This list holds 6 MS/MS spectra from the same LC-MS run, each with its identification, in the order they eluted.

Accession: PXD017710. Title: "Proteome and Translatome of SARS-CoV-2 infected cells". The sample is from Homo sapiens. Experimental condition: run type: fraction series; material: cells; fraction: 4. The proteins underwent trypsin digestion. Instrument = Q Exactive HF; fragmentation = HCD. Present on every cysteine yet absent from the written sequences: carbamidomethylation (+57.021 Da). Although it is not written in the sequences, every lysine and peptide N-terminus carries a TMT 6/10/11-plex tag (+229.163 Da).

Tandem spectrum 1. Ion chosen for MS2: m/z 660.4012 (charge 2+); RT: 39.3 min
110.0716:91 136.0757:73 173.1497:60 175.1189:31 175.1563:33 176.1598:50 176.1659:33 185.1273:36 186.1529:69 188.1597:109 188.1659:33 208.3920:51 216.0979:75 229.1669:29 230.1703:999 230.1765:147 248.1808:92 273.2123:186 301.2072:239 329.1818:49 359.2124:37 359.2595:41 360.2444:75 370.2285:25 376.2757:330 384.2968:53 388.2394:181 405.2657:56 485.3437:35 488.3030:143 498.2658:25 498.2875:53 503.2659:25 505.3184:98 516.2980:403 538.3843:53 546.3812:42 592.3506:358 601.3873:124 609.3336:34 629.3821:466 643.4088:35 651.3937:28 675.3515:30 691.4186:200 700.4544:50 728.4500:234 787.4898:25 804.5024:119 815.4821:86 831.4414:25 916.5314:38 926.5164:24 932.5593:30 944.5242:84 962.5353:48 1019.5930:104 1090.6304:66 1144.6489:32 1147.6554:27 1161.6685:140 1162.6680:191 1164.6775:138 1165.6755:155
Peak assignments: {"376.28": "y1", "505.32": "y2", "592.35": "y3", "691.42": "y4", "804.50": "y5", "932.56": "y6", "1019.59": "y7", "301.21": "b1", "388.24": "b2", "516.30": "b3", "629.38": "b4", "728.45": "b5", "815.48": "b6", "944.52": "b7", "370.23": "b2-H2O", "498.29": "b3-H2O", "926.52": "b7-H2O", "273.21": "a1", "360.24": "a2", "488.30": "a3", "601.39": "a4", "700.45": "a5", "787.49": "a6", "916.53": "a7", "651.39": "precursor-H2O++", "216.10": "int(SQ)", "329.18": "int(SQL)", "230.17": "intact tag"}
Best hit: ASQLVSEK
ID confidence: 99%
Other contenders: none in contention
Modified residues: only the fixed ones | Calculated monoisotopic mass: 1318.7862 Da | Intensity explained: 68% | Bonds covered: 7 of 7 | Measured neutral mass: 1318.788 Da

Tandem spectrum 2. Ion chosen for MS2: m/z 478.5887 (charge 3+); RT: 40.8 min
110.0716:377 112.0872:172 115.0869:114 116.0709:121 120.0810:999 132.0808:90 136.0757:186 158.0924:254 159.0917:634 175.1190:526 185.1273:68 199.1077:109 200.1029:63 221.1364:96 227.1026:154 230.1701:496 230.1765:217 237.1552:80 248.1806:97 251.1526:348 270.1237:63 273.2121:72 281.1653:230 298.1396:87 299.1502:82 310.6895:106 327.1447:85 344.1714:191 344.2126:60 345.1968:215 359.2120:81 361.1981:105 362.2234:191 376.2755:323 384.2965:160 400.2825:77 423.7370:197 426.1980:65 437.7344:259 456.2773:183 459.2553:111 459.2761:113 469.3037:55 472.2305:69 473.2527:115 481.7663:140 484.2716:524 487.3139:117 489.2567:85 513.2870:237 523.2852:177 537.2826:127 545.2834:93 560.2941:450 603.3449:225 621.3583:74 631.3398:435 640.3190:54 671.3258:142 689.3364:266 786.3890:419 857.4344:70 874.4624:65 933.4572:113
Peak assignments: {"175.12": "y1", "361.20": "y2", "489.26": "y3", "560.29": "y4", "689.34": "y5", "786.39": "y6", "933.46": "y7", "545.28": "y8++", "345.20": "b1", "251.15": "b2++", "874.46": "b5", "437.73": "b5++", "473.25": "b6++", "537.28": "b7++", "158.09": "y1-NH3", "344.17": "y2-NH3", "472.23": "y3-NH3", "671.33": "y5-H2O", "484.27": "b2-NH3", "631.34": "b3-NH3", "857.43": "b5-NH3", "199.11": "int(PE-CO)", "200.10": "int(AQ)", "227.10": "int(PE)", "298.14": "int(PEA)", "426.20": "int(PEAQ)", "112.09": "Imm-R-NH3", "120.08": "Imm-F", "159.09": "Imm-W", "230.17": "intact tag"}
Best hit: DRFPEAQWR
ID confidence: 99%
Other contenders: none in contention
Modified residues: only the fixed ones | Calculated monoisotopic mass: 1432.7414 Da | Intensity explained: 62% | Bonds covered: 8 of 8 | Measured neutral mass: 1432.744 Da

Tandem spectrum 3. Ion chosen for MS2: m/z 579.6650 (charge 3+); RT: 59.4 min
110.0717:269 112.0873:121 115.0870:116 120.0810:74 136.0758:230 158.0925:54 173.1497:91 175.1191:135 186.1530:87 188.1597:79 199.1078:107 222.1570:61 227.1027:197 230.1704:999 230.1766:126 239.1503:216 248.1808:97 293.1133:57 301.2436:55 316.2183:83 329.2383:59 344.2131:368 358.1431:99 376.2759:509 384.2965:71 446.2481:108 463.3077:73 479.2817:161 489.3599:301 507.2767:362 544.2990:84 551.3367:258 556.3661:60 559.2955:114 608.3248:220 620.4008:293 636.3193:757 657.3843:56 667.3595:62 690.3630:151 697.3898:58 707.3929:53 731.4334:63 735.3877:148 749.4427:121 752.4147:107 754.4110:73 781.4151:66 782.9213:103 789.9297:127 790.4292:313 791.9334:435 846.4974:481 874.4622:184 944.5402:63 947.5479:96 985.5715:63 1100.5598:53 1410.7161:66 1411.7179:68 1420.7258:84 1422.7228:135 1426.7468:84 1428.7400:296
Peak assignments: {"376.28": "y1", "489.36": "y2", "620.40": "y3", "749.44": "y4", "846.50": "y5", "551.34": "y7++", "697.39": "y9++", "344.21": "b1", "507.28": "b2", "636.32": "b3", "735.39": "b4", "446.25": "b5++", "559.30": "b7++", "731.43": "y4-H2O", "985.57": "y6-NH3", "874.46": "b5-NH3", "1100.56": "b7-NH3", "316.22": "a1", "479.28": "a2", "608.32": "a3", "707.39": "a4", "199.11": "int(PE-CO)", "227.10": "int(PE)", "293.11": "int(YE)", "358.14": "int(PEM)", "112.09": "Imm-R-NH3", "136.08": "Imm-Y", "230.17": "intact tag"}
Best hit: NYEVRPEMLK
ID confidence: 99%
Other contenders: none in contention
Modified residues: only the fixed ones | Calculated monoisotopic mass: 1735.9697 Da | Intensity explained: 61% | Bonds covered: 9 of 9 | Measured neutral mass: 1735.973 Da

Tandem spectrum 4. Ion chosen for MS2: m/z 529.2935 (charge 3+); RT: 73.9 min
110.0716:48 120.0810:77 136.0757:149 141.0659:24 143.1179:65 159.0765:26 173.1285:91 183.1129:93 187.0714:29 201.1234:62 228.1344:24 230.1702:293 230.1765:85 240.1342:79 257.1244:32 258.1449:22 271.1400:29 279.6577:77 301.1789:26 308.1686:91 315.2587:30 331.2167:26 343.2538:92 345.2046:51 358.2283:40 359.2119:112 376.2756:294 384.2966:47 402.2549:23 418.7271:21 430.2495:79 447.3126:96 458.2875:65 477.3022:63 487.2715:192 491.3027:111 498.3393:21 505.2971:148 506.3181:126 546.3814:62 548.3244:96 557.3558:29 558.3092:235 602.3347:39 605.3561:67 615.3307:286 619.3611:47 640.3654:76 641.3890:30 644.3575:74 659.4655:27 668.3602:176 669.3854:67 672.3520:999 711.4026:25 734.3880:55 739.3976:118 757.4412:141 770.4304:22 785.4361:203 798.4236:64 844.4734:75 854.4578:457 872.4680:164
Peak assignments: {"376.28": "y1", "491.30": "y2", "548.32": "y3", "734.39": "y5", "358.23": "b2", "505.30": "b3", "668.36": "b4", "739.40": "b5", "477.30": "a3", "640.37": "a4", "711.40": "a5", "120.08": "Imm-F", "136.08": "Imm-Y", "230.17": "intact tag"}
Best hit: AGFYALGEGDK
ID confidence: 99%
Other contenders: none in contention
Modified residues: only the fixed ones | Calculated monoisotopic mass: 1584.8554 Da | Intensity explained: 26% | Bonds covered: 8 of 10 | Measured neutral mass: 1584.859 Da

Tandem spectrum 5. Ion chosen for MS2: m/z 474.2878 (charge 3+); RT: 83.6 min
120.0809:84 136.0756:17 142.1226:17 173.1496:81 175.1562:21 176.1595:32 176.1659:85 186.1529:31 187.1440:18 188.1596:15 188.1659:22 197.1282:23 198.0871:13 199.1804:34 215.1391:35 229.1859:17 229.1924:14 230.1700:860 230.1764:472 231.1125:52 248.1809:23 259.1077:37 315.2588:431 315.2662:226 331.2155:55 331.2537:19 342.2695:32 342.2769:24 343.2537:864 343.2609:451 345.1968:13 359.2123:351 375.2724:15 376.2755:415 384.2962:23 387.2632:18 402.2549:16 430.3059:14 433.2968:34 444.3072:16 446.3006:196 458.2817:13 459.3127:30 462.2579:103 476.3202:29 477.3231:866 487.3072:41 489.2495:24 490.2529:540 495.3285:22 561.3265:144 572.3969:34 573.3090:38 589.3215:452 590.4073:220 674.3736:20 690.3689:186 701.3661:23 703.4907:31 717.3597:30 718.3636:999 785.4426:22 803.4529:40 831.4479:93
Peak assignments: {"376.28": "y1", "477.32": "y2", "590.41": "y3", "703.49": "y4", "359.21": "b1", "490.25": "b2", "589.32": "b3", "718.36": "b4", "831.45": "b5", "459.31": "y2-H2O", "572.40": "y3-H2O", "331.22": "a1", "462.26": "a2", "561.33": "a3", "690.37": "a4", "803.45": "a5", "187.14": "int(IT-CO)", "197.13": "int(IT-H2O)", "215.14": "int(IT)", "230.17": "intact tag"}
Best hit: EMVEIITK
ID confidence: 99%
Other contenders: none in contention
Modified residues: only the fixed ones | Calculated monoisotopic mass: 1419.8413 Da | Intensity explained: 60% | Bonds covered: 7 of 7 | Measured neutral mass: 1419.842 Da

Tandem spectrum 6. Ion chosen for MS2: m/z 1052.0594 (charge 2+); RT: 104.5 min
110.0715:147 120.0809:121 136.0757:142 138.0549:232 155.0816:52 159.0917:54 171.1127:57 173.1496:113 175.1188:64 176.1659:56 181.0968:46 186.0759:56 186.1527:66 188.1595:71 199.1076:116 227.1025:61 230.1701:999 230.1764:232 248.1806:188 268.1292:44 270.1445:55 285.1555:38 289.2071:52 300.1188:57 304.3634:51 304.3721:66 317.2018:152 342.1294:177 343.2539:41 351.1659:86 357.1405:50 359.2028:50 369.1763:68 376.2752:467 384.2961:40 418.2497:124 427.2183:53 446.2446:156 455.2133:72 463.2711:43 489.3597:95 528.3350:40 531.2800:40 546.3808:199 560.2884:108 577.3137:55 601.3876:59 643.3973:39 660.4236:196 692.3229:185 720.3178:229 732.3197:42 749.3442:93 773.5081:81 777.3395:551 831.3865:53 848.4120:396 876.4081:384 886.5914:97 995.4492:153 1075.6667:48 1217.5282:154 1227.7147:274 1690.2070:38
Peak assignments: {"376.28": "y1", "489.36": "y2", "546.38": "y3", "660.42": "y4", "773.51": "y5", "886.59": "y6", "1227.71": "y9", "317.20": "b1", "446.24": "b2", "560.29": "b3", "720.32": "b4", "777.34": "b5", "876.41": "b6", "1217.53": "b9", "643.40": "y4-NH3", "289.21": "a1", "418.25": "a2", "692.32": "a4", "749.34": "a5", "848.41": "a6", "285.16": "int(LNG)", "342.13": "int(PED)", "455.21": "int(PEDL)", "230.17": "intact tag"}
Best hit: SENCGVPEDLLNGLK
ID confidence: 99%
Other contenders: none in contention
Modified residues: only the fixed ones | Calculated monoisotopic mass: 2102.1084 Da | Intensity explained: 63% | Bonds covered: 12 of 14 | Measured neutral mass: 2102.104 Da